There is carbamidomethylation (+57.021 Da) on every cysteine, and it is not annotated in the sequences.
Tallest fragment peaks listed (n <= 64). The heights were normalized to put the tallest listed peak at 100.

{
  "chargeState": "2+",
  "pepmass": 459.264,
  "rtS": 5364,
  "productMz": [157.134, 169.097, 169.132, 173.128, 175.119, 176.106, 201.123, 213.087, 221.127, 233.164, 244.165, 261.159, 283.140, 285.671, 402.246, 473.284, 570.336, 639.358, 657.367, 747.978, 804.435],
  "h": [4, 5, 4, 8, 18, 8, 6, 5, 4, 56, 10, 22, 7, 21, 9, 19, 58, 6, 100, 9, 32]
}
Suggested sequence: IFSPANLR [almost certain]
Modifications: none
Elemental formula: C42H68N12O11
Share of listed intensity explained: 86%
Bonds covered: 6 of 7
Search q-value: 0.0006
Measured neutral mass: 916.513 Da
Residues the ladder does not order: N6-L7
Peaks accounted for: 169.097 -> int PA, 175.119 -> y1, 233.164 -> a2, 261.159 -> b2, 283.140 -> int PAN, 285.671 -> y5++, 402.246 -> y3, 473.284 -> y4, 570.336 -> y5, 639.358 -> y6-H2O, 657.367 -> y6, 804.435 -> y7

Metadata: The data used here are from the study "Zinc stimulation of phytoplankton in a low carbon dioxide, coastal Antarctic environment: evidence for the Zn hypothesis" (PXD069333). Experimental condition: organism: marine phytoplankton community (marine metagenome); material: seawater particulate biomass on GFF filter; setting: coastal Antarctic surface ocean, shipboard incubation; treatment: unamended control. Digestion was done with trypsin. Source instrument: Orbitrap Fusion.